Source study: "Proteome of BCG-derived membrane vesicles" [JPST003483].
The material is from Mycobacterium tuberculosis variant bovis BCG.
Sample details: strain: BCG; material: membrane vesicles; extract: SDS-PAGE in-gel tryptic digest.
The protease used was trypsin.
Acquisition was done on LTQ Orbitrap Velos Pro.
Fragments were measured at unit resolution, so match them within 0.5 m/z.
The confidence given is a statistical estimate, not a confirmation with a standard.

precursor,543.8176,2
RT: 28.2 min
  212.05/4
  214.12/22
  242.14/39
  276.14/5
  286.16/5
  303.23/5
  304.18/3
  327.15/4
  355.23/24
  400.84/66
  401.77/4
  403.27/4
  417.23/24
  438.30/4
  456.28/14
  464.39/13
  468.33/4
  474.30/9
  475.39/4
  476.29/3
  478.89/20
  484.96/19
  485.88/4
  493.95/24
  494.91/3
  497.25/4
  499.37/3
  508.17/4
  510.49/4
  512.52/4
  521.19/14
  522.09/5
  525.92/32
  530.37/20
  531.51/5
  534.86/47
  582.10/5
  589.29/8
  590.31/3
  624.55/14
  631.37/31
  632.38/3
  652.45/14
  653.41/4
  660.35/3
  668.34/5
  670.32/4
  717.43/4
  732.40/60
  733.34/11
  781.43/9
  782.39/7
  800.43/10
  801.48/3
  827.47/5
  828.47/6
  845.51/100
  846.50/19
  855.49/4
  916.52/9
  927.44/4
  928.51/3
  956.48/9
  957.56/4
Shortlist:
#1 [+57.0215]-IALTTLNAGR (confidence 0.80)
#2 none of these (confidence 0.20)
Neutral mass: 1085.621 Da
Marked peaks:
303.23 y3+
417.23 y4+
530.37 y5+
631.37 y6+
732.40 y7+
845.51 y8+
916.52 y9+
242.14 b2+
355.23 b3+
456.28 b4+
670.32 b6+
855.49 b8+
286.16 y3-NH3+
828.47 y8-NH3+
438.30 b4-H2O+
652.45 b6-H2O+
327.15 a3+
214.12 a2+ or y2-H2O+
534.86 parent-H2O++
531.51 y5+ M+1
632.38 y6+ M+1
653.41 b6-H2O+ M+1
733.34 y7+ M+1
846.50 y8+ M+1